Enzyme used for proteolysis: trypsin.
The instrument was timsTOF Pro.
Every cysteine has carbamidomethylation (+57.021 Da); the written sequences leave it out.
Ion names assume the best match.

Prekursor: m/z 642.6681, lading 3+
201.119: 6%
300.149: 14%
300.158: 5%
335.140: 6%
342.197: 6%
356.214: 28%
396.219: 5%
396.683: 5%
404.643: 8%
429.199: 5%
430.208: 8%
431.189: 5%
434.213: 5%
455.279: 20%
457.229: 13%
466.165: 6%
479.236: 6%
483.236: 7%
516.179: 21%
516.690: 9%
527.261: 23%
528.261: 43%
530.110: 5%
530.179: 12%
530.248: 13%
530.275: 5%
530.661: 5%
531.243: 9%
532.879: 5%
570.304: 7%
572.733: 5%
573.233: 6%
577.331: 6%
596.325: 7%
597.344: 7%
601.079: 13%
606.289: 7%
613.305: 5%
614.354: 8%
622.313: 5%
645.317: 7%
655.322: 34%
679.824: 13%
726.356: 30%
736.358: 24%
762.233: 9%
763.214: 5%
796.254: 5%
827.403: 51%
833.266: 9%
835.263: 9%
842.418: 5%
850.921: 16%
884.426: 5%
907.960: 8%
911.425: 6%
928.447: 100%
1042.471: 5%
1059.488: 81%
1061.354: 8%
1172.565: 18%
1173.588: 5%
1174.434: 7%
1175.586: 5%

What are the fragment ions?
y4 (527.261); y5 +Q (655.322); y6 +A (726.356); y7 +T (827.403); y8 +T (928.447); y9 +M (1059.488); y9^2+ (530.248); y10 +I (1172.565); y11^2+ +A (622.313); y12^2+ +D (679.824); y13^2+ +I (736.358); b3 +IIE (356.214); b4 +V (455.279); y8-NH3 (911.425); y9-NH3 (1042.471); y11-H2O^2+ (613.305); int IDA (300.149); int IEV (342.197); int DAIM (431.189)

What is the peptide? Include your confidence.
1. IIEVIDAIMTTAQSHQR [near certain]

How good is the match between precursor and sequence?
A theoretical m/z of 642.6753 puts the error at -11.2 ppm.

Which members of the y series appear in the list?
y4, y5, y6, y7, y8, y9, y10, y11, y12 and y13.

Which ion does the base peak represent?
m/z 928.447: y8, the last 8 residues (TTAQSHQR), charge 1+.

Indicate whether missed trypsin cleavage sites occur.
No missed cleavages.